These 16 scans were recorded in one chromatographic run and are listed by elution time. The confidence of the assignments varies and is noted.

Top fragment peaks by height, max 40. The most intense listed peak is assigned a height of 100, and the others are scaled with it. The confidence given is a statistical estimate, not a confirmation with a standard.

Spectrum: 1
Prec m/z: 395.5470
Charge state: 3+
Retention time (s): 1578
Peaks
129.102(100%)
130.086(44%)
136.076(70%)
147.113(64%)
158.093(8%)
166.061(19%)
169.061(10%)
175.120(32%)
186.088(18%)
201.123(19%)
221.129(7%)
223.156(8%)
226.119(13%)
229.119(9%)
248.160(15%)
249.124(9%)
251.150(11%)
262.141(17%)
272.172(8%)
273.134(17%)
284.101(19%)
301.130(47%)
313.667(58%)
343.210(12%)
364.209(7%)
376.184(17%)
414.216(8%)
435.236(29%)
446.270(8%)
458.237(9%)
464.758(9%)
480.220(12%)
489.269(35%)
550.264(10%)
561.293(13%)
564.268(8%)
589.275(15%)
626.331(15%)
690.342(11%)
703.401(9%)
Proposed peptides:
1) GQAPQAEN[+0.9840]LKK - 0.60
Ion assignments:
129.102 y1-H2O+
130.086 y1-NH3+
147.113 y1+
158.093 a2+
169.061 b2-NH3+
186.088 b2+
464.758 y8++
703.401 y6+

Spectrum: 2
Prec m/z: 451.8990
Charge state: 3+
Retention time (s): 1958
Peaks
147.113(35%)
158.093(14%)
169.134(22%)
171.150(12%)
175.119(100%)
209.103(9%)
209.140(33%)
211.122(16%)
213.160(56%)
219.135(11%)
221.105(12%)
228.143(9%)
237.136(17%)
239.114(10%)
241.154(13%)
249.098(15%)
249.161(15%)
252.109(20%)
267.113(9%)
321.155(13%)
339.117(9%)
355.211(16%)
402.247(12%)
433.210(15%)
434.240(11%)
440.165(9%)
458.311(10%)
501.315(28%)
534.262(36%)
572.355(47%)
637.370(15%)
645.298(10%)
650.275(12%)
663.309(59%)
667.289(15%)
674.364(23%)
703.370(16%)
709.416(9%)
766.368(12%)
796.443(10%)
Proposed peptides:
1) GGHAAYSHAVNLR selected as M+1 - 0.99
Monoisotopic mass: 1351.6745 Da | Bonds covered: 7 of 12 | Residues the ladder does not order: G1-H3, A4-Y6, N11-L12
Ion assignments:
158.093 y1-NH3+
175.119 y1+
252.109 b3+
355.211 y6++
402.247 y3+
501.315 y4+
572.355 y5+
709.416 y6+
796.443 y7+

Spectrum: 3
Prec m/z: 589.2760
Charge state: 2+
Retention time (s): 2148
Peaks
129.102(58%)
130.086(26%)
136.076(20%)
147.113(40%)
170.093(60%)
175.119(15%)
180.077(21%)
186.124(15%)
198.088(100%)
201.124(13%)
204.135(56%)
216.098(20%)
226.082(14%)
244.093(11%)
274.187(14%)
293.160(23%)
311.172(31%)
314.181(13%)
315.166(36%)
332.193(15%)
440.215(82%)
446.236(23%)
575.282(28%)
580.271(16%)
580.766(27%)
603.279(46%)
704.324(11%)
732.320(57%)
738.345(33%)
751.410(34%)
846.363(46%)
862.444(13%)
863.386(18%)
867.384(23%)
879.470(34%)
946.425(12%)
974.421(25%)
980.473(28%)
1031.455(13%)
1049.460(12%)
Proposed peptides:
1) QS[-18.0106]LEYENQGK - 0.90
Monoisotopic mass: 1176.5411 Da | Bonds covered: 8 of 9 | Residues the ladder does not order: Q1-S2
Ion assignments:
129.102 y1-H2O+
130.086 y1-NH3+
136.076 imm Y
147.113 y1+
170.093 a2+
180.077 b2-H2O+
186.124 y2-H2O+
198.088 b2+
204.135 y2+
216.098 EN-CO internal
226.082 EN-H2O internal
244.093 EN internal
293.160 b3-H2O+
311.172 b3+
314.181 y3-H2O+
315.166 y3-NH3+
332.193 y3+
440.215 b4+
446.236 y4+
575.282 y5+
580.271 precursor-H2O++
580.766 precursor-NH3++
603.279 b5+
704.324 a6+
732.320 b6+
738.345 y6+
846.363 b7+
867.384 y7+
946.425 a8+
974.421 b8+
980.473 y8+

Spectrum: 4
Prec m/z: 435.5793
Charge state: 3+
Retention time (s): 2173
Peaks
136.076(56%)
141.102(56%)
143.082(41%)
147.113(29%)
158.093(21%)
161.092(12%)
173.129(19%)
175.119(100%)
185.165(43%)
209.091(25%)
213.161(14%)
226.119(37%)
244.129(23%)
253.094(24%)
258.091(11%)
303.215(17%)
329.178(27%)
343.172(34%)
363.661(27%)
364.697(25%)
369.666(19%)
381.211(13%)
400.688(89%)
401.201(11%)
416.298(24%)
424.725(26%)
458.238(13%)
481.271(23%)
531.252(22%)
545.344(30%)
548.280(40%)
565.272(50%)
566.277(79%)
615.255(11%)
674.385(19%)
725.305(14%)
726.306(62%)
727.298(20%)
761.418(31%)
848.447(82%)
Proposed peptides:
1) DKVLSSEELKR selected as M+1 - 0.99
Monoisotopic mass: 1302.7143 Da | Bonds covered: 9 of 10 | Protein's organism: Bombyx mori | Residues the ladder does not order: D1-K2
Ion assignments:
158.093 y1-NH3+
175.119 y1+
226.119 b2-H2O+
244.129 b2+
303.215 y2+
381.211 y6++
416.298 y3+
424.725 y7++
481.271 y8++
545.344 y4+
674.385 y5+
761.418 y6+
848.447 y7+

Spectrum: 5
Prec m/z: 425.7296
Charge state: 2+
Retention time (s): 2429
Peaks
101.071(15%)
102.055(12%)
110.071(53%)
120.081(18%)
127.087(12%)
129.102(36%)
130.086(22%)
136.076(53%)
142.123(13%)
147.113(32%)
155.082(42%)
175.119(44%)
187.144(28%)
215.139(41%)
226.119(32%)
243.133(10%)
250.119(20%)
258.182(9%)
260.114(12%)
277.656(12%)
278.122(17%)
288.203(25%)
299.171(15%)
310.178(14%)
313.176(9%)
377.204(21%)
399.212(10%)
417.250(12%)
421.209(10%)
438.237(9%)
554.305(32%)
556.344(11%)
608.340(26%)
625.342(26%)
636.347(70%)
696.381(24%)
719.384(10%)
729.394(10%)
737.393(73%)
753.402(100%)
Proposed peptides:
1) PGAAHELR - 0.99
Monoisotopic mass: 849.4457 Da | Bonds covered: 7 of 7 | Protein's organism: Bombyx mori | Residues the ladder does not order: none
Ion assignments:
102.055 imm E
110.071 imm H
127.087 a2+
155.082 b2+
175.119 y1+
215.139 EL-CO internal
226.119 b3+
243.133 EL internal
277.656 y4++
288.203 y2+
313.176 y5++
377.204 y7++
417.250 y3+
554.305 y4+
625.342 y5+
696.381 y6+
753.402 y7+

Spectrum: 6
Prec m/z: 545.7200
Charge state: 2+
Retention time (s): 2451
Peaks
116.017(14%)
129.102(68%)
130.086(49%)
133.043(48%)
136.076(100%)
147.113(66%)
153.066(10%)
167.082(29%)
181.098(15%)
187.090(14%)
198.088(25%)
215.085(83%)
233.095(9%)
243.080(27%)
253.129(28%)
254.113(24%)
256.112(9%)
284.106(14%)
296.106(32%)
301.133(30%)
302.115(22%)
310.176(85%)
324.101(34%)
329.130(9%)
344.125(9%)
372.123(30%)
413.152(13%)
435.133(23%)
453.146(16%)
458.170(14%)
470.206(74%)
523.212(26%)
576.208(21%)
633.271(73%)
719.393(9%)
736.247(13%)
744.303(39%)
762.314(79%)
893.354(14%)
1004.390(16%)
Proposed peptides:
1) NT[-18.0106]MEYC[+57.0215]YK - 0.90
Monoisotopic mass: 1089.4260 Da | Bonds covered: 6 of 7 | Residues the ladder does not order: N1-T2
Ion assignments:
129.102 y1-H2O+
130.086 y1-NH3+
133.043 imm C(cam)
136.076 imm Y
147.113 y1+
187.090 T[-18.0106]M-CO internal
198.088 b2+
215.085 T[-18.0106]M internal
296.106 YC[+57.0215]-CO internal
301.133 a3+
310.176 y2+
324.101 YC[+57.0215] internal
329.130 b3+
344.125 T[-18.0106]ME internal
435.133 EYC[+57.0215]-H2O internal
453.146 EYC[+57.0215] internal
458.170 b4+
470.206 y3+
633.271 y4+
744.303 y5-H2O+
762.314 y5+
893.354 y6+

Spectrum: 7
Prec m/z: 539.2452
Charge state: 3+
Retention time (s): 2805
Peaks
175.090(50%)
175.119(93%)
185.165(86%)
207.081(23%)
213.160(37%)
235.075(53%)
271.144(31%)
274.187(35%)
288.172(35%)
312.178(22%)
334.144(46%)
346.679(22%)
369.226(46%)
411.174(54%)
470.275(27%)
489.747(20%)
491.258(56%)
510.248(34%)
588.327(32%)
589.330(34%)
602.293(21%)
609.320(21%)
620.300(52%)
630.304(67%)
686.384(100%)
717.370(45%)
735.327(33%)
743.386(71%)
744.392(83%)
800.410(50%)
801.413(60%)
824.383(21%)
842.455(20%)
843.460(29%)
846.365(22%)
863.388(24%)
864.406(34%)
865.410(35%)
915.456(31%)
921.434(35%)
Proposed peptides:
1) MAEMTHNDPSVEVR - 0.90
Monoisotopic mass: 1614.7130 Da | Bonds covered: 6 of 13 | Residues the ladder does not order: M1-H6, S10-E12
Ion assignments:
175.090 a2+
175.119 y1+
274.187 y2+
589.330 y5+
686.384 y6+
801.413 y7+
915.456 y8+

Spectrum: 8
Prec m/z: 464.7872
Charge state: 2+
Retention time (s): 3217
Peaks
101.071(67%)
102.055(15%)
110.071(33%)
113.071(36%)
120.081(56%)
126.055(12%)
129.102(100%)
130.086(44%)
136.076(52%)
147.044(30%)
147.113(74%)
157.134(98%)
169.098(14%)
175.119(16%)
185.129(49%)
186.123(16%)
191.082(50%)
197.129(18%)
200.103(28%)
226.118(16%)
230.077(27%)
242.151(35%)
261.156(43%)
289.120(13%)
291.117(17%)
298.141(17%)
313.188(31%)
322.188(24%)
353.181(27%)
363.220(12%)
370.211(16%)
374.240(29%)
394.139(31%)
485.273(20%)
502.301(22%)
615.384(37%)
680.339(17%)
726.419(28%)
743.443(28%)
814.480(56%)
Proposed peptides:
1) IAQLQLNK selected as M+1 - 0.99
Monoisotopic mass: 926.5549 Da | Bonds covered: 7 of 7 | Protein's organism: Bombyx mori | Residues the ladder does not order: none
Ion assignments:
101.071 imm Q
129.102 y1-H2O+
130.086 y1-NH3+
147.113 y1+
157.134 a2+
185.129 b2+
200.103 AQ internal
242.151 QL internal
261.156 y2+
313.188 b3+
370.211 QLQ internal
374.240 y3+
485.273 y4-NH3+
502.301 y4+
615.384 y5+
726.419 y6-NH3+
743.443 y6+
814.480 y7+

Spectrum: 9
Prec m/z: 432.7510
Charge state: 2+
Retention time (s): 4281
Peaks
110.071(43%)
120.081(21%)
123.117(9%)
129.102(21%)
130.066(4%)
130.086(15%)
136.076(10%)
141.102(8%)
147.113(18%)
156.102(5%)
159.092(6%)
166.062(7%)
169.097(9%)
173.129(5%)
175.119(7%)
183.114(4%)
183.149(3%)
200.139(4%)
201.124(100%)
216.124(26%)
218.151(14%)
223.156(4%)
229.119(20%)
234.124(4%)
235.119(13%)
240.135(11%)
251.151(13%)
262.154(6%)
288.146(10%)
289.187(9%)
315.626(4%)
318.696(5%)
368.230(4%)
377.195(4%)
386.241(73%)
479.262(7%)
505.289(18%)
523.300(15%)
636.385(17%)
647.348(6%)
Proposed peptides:
1) DIIHPAAK - 0.99
Monoisotopic mass: 863.4865 Da | Bonds covered: 6 of 7 | Protein's organism: Bombyx mori | Residues the ladder does not order: D1-I2
Ion assignments:
110.071 imm H
129.102 y1-H2O+
130.086 y1-NH3+
141.102 PA-CO internal
147.113 y1+
169.097 PA internal
200.139 y2-H2O+
201.124 a2+
218.151 y2+
223.156 IH-CO internal
229.119 b2+
235.119 HP internal
240.135 b4++
251.151 IH internal
262.154 y5++
289.187 y3+
318.696 y6++
368.230 y4-H2O+
377.195 HPAA internal
386.241 y4+
479.262 b4+
523.300 y5+
636.385 y6+
647.348 b6+

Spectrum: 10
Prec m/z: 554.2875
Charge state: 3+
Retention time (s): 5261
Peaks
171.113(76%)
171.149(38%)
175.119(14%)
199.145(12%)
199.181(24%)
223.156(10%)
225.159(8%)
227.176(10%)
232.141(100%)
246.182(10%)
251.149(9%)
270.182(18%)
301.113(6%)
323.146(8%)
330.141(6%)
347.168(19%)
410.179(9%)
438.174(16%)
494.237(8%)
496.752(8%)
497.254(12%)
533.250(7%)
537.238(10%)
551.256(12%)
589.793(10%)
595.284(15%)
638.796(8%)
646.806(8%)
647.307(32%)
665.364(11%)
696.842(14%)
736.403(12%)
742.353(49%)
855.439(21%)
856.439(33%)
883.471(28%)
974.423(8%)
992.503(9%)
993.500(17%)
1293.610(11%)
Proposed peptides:
1) AVVVN[+0.9840]GQHIFTFDGR - 0.80
2) AVVVNGQ[+0.9840]HIFTFDGR - 0.20
The doubt is over which residue is modified.
Ion assignments (first sequence):
171.113 b2+
171.149 VV-CO internal
175.119 y1+
199.145 VV internal
223.156 HI-CO internal
232.141 y2+
251.149 HI internal
270.182 b3+
301.113 N[+0.9840]GQ internal
323.146 GQH internal
330.141 y3-NH3+
347.168 y3+
438.174 N[+0.9840]GQH internal
494.237 y4+
496.752 y8++
595.284 y5+
646.806 y11++
742.353 y6+
855.439 y7+
992.503 y8+

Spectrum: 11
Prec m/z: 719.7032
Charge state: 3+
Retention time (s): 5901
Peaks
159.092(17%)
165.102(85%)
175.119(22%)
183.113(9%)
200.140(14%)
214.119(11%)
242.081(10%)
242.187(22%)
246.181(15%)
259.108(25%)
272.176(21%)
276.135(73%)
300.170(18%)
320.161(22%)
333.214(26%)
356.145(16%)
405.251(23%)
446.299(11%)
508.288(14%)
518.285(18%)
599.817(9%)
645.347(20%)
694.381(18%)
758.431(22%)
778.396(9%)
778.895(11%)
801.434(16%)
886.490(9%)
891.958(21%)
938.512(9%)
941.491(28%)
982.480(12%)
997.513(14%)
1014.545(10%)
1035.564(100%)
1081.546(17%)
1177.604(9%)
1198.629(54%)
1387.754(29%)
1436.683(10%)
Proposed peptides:
1) FQVNLDVQH[+57.0215]FAPEEISVK - 0.30
Ion assignments:
246.181 y2+
259.108 b2-NH3+
276.135 b2+
333.214 y3+
356.145 PEE internal
446.299 y4+
778.396 y13++
778.895 y13++ M+1
801.434 y7+
891.958 y15++
941.491 y16++

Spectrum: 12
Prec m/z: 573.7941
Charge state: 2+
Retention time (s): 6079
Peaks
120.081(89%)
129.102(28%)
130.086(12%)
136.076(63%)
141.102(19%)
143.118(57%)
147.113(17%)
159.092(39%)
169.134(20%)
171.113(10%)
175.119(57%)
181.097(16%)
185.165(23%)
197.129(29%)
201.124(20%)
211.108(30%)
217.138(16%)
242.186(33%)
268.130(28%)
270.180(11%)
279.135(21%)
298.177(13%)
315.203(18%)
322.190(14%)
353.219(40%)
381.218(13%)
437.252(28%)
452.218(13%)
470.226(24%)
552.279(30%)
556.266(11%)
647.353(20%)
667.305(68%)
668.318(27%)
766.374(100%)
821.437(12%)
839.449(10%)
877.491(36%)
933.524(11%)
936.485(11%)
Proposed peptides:
1) IN[-17.0265]GIVDDYVR - 0.75
Ion assignments:
136.076 imm Y
175.119 y1+
211.108 b2+
268.130 b3+
270.180 GIV internal
353.219 a4+
381.218 b4+
437.252 y3+
552.279 y4+
667.305 y5+
766.374 y6+
936.485 y8+

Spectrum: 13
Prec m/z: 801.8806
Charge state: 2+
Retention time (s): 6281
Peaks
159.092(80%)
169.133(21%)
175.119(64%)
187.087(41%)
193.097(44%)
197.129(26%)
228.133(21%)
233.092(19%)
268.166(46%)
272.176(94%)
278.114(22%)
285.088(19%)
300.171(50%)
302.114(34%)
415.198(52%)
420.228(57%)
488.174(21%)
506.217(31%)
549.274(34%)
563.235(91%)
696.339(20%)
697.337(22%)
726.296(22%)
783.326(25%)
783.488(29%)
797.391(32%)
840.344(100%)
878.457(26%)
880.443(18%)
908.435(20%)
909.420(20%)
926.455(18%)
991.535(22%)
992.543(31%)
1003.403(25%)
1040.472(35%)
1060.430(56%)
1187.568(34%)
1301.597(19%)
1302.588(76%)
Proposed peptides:
1) LWDFNQTFEC[+57.0215]IK selected as M+2 - 0.80
2) LWDFN[+0.9840]QTFEC[+57.0215]IK selected as M+1 - 0.15
A deamidated peptide is hard to tell from a heavier isotope of the unmodified one.
Protein's organism: Bombyx mori
Ion assignments (first sequence):
159.092 imm W
272.176 a2+
300.171 b2+
415.198 b3+
420.228 y3+
549.274 y4+
696.339 y5+
697.337 y5+ M+1
797.391 y6+
1301.597 y10+

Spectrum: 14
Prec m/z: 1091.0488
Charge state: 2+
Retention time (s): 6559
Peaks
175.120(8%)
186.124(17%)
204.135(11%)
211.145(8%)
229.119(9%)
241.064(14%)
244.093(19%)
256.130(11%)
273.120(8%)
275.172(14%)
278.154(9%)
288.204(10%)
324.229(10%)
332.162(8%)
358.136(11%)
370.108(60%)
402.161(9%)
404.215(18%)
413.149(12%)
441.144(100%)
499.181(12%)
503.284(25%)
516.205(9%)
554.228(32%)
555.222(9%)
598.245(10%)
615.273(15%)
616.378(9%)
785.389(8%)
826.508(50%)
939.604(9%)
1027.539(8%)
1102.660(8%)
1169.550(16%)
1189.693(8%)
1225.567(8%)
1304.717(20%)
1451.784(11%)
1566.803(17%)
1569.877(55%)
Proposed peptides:
1) SANENVDFN[+0.9840]SYLPLIVEAGK - 0.90
Monoisotopic mass: 2180.0637 Da | Bonds covered: 15 of 19 | Protein's organism: Bombyx mori | Residues the ladder does not order: S1-N3, P13-L14, G19-K20
Ion assignments:
186.124 y2-H2O+
204.135 y2+
273.120 b3+
275.172 y3+
324.229 LPL internal
358.136 NEN internal
402.161 b4+
404.215 y4+
499.181 b5-NH3+
503.284 y5+
516.205 b5+
598.245 b6-NH3+
615.273 b6+
616.378 y6+
826.508 y8+
939.604 y9+
1102.660 y10+
1189.693 y11+
1304.717 y12+
1451.784 y13+
1566.803 y14+

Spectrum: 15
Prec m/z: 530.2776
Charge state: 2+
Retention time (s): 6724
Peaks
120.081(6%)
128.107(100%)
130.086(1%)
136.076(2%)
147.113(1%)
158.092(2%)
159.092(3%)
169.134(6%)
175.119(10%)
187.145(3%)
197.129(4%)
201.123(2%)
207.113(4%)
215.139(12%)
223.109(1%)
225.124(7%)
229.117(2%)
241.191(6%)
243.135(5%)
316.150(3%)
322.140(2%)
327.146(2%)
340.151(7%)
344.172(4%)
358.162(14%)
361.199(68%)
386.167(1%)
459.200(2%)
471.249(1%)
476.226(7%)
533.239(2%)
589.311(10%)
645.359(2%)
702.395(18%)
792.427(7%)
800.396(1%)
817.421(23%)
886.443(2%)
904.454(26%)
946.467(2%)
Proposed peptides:
1) [+42.0106]-LSDLLDWR - 0.85
Monoisotopic mass: 1058.5397 Da | Bonds covered: 7 of 7 | Residues the ladder does not order: none
Ion assignments:
128.107 a1+
158.092 y1-NH3+
159.092 imm W
175.119 y1+
201.123 DL-CO internal
215.139 a2+
225.124 b2-H2O+
229.117 DL internal
243.135 b2+
316.150 SDL internal
340.151 b3-H2O+
344.172 y2-NH3+
358.162 b3+
361.199 y2+
459.200 y3-NH3+
471.249 b4+
476.226 y3+
589.311 y4+
702.395 y5+
800.396 y6-NH3+
817.421 y6+
886.443 y7-H2O+
904.454 y7+

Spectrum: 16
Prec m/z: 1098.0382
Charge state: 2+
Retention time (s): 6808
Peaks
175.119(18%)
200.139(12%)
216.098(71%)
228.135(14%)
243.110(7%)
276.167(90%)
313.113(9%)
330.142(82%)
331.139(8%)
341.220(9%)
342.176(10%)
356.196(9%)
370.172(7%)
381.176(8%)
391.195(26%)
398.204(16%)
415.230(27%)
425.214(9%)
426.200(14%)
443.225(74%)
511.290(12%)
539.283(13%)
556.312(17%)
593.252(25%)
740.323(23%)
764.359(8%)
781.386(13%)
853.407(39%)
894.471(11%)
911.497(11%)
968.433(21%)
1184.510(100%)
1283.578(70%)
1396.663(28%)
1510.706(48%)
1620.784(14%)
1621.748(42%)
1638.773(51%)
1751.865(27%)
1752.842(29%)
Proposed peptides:
1) TNNLIQNLVSEDLFSDDTR selected as M+1 - 0.99
Monoisotopic mass: 2193.0550 Da | Bonds covered: 15 of 18 | Protein's organism: Bombyx mori | Residues the ladder does not order: T1-N2, S10-E11, S15-D16
Ion assignments:
175.119 y1+
200.139 NL-CO internal
216.098 b2+
228.135 NL internal
243.110 QN internal
276.167 y2+
313.113 b3-NH3+
330.142 b3+
341.220 NLI internal
342.176 NNL internal
356.196 IQN internal
391.195 y3+
415.230 a4+
425.214 b4-H2O+
426.200 b4-NH3+
443.225 b4+
539.283 b5-NH3+
556.312 b5+
593.252 y5+
740.323 y6+
781.386 b7-NH3+
853.407 y7+
894.471 b8-NH3+
911.497 b8+
968.433 y8+
1184.510 y10+
1283.578 y11+
1396.663 y12+
1510.706 y13+
1621.748 y14-NH3+
1638.773 y14+

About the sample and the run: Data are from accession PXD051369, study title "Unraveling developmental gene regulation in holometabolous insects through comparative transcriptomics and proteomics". The sample is from Bombyx mori. Sample conditions: material: whole animal; time: egg, freshly laid (white); stage: egg. The proteins underwent trypsin digestion. Instrument: Orbitrap Exploris 480; fragmentation: HCD.